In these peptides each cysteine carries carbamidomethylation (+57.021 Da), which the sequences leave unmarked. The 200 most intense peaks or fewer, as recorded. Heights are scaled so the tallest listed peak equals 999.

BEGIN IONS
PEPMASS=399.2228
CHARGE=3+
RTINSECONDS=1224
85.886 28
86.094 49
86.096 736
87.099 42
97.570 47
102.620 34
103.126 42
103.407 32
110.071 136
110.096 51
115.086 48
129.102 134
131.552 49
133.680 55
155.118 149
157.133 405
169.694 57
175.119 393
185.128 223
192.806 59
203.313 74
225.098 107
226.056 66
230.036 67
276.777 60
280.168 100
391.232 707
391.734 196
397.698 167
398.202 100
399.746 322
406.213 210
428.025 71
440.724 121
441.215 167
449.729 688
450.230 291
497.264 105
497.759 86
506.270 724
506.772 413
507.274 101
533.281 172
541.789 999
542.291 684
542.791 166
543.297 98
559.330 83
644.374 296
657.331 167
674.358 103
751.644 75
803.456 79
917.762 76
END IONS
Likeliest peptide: IALSHDEVRR
Assignment confidence: 99%
Modified residues: none | Molecular formula: C50H86N18O16 | Backbone bonds with an ion: 7 of 9 | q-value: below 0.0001 | Measured neutral mass: 1194.647 Da | Residues whose order the peaks leave open: E7-R9
Fragment annotation: imm(L/I) = 86.096; imm(L/I) isotope = 87.099; imm(H) = 110.071; a2 = 157.133; y1 = 175.119; b2 = 185.128; internal-SH = 225.098; y4(2+) = 280.168; y6(2+) = 406.213; y7-H2O(2+) = 440.724; y7-NH3(2+) = 441.215; y7(2+) = 449.729; y7(2+) isotope = 450.230; y8-H2O(2+) = 497.264; y8-NH3(2+) = 497.759; y8(2+) = 506.270; y8(2+) isotope = 506.772; y8(2+) 2nd isotope = 507.274; y9-NH3(2+) = 533.281; y9(2+) = 541.789; y9(2+) isotope = 542.291; y9(2+) 2nd isotope = 542.791; y9(2+) 3rd isotope = 543.297; y4 = 559.330; y5-NH3 = 657.331; y5 = 674.358

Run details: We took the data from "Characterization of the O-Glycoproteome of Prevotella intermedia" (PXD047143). The sample was prepared from Prevotella intermedia ATCC 25611 = DSM 20706. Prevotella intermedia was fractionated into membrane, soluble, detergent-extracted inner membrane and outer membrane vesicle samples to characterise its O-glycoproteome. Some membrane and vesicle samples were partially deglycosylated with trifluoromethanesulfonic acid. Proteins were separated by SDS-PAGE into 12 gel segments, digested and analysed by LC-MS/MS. Sample details: strain: ATCC 25611. Protease for the digest: trypsin. These spectra were measured on Orbitrap Fusion Lumos.